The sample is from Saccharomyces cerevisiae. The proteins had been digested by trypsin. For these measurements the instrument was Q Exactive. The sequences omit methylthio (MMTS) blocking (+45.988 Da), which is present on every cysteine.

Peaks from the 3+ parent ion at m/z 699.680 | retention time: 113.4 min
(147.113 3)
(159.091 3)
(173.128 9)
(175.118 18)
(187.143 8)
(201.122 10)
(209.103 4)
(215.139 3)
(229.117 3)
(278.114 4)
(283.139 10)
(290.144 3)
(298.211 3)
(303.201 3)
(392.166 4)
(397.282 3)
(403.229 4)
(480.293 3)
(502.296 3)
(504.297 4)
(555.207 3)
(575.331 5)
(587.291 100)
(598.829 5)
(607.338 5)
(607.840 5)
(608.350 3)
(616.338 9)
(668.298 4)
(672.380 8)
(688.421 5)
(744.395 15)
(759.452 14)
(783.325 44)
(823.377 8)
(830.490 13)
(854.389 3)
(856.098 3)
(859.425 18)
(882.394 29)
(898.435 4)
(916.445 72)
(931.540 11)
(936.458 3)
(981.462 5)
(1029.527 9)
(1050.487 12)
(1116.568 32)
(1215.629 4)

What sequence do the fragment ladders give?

The precursor, m/z 699.680 with charge state 3+, has neutral mass 2096.018 Da.

y-ion series, C-terminus onward, starting at 19.018 (water plus a proton):
y1 175.118: +156.100 = R
y2 290.144: +115.026 = D
y3 403.229: +113.085 = L/I
y4 502.296: +99.067 = V
y5 616.338: +114.042 = N
y6 744.395: +128.057 = Q
y7 859.425: +115.030 = D
y8 916.445: +57.020 = G
y9 1029.527: +113.082 = L/I
y10 1116.568: +87.041 = S
y11 1215.629: +99.061 = V
From the last y ion to the whole peptide (MH+): 881.40 = an unassigned stretch

b series, N-terminal residue first, counted from a proton (1.007):
b2 209.103: +208.096 = tentatively A + H, order unknown
b 668.298: +459.195 = an unassigned stretch
b 783.325: +115.027 = D
b 882.394: +99.069 = V
b 981.462: +99.068 = V

Together the steps give <gap 208.096><gap 459.195>DVVSLGDQNVLDR, with each open stretch written as its mass. L is written for L/I.

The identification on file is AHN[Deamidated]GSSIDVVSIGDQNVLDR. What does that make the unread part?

208.096: AH, 208.096 by calculation
459.195: N[Deamidated]GSSI, 459.197 by calculation
Total: 2096.013 Da calculated, 2096.018 Da from the precursor.

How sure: probable
Fragment matches: 173.128: int. SI-CO; 175.118: y1; 201.122: int. SI; 209.103: b2; 229.117: int. ID; 278.114: b6++; 290.144: y2; 392.166: b8++; 403.229: y3; 502.296: y4; 616.338: y5; 668.298: b7; 744.395: y6; 783.325: b8; 859.425: y7; 882.394: b9; 898.435: y8-H2O; 916.445: y8; 936.458: y18-NH3++; 981.462: b10; 1029.527: y9; 1050.487: b11-H2O; 1116.568: y10; 1215.629: y11